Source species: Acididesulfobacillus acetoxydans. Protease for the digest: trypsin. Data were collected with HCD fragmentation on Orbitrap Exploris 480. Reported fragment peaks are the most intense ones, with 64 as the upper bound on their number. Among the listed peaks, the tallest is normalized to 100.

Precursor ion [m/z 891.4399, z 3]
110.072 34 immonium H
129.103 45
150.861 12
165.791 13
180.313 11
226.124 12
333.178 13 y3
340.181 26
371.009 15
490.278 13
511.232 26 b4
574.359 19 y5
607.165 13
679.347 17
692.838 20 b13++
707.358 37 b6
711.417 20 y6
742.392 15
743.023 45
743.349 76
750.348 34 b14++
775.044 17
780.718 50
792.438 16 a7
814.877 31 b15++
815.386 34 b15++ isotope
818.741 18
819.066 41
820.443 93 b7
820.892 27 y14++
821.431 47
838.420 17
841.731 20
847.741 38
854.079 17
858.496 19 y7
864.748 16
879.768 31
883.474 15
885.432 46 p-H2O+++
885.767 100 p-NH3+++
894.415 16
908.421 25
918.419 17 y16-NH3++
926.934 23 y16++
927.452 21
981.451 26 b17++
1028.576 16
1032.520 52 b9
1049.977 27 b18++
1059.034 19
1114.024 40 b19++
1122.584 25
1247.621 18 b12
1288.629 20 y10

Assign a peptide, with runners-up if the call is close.
(-17.03)-QERNPVIPDASGHDEWFHKLNSL
P(correct): 99%

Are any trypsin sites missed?
2 in total, after R3 and K19.